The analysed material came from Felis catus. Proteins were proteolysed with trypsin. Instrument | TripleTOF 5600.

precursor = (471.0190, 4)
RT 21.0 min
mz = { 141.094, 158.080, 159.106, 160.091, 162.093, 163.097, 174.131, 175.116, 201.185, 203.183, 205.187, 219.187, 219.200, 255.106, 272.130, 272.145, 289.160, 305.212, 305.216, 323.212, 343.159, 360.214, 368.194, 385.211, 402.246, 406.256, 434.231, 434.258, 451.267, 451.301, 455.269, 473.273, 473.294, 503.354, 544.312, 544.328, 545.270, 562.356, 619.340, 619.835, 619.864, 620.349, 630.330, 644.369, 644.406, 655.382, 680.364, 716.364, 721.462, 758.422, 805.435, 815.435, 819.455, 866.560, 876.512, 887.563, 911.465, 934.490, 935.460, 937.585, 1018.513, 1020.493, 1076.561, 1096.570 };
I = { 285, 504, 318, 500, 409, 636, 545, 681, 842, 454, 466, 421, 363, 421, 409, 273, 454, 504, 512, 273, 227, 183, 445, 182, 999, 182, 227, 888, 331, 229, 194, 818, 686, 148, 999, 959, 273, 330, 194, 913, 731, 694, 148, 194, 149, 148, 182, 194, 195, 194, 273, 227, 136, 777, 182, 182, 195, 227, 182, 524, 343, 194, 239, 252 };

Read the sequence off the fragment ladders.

The 4+ precursor ion, m/z 471.0190, has neutral mass 1880.047 Da.

y-ion series, C-terminus onward, starting at 19.018 (water plus a proton):
y1 175.116: +156.098 = R
y2 289.160: +114.044 = N
y3 402.246: +113.086 = L/I
y5 544.312: +142.066 = a gap consistent with A + A
y7 758.422: +214.110 = tentatively D + V, order unknown
y8 815.435: +57.013 = G
Remainder from the last y ion to MH+: 1065.62 = a gap, left open

With a proton (1.007) as the starting point, the b ladder from the N-terminus reads:
b1 434.258: +433.251 = E with the terminal +304.21
b2 866.560: +432.302 = K(+304.21)
b3 937.585: +71.025 = A

The complement of y 815.435 lies 129.04 from b 937.585: E

What the steps support is (+304.21)-EK(+304.21)AEG(214.110 Da)(142.066 Da)LNR; they leave the rest open. L = Leu or Ile.

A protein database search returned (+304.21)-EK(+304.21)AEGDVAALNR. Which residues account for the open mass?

The gap of 214.110 is DV, calculated 214.095.
The gap of 142.066 is AA, calculated 142.074.
Calculated mass 1880.058 Da; observed 1880.047 Da.

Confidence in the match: confident
Fragment annotation:
175.116	y(1) +R
289.160	y(2) +N
402.246	y(3) +L
544.312	y(5) +AA
758.422	y(7) +DV
815.435	y(8) +G
434.258	b(1) +(+304.21)-E
866.560	b(2) +K(+304.21)
937.585	b(3) +A
619.835	b(6) 2+ +EGD
455.269	y(4)-H2O
406.256	a(1)
343.159	int GDVA
305.212	tag ion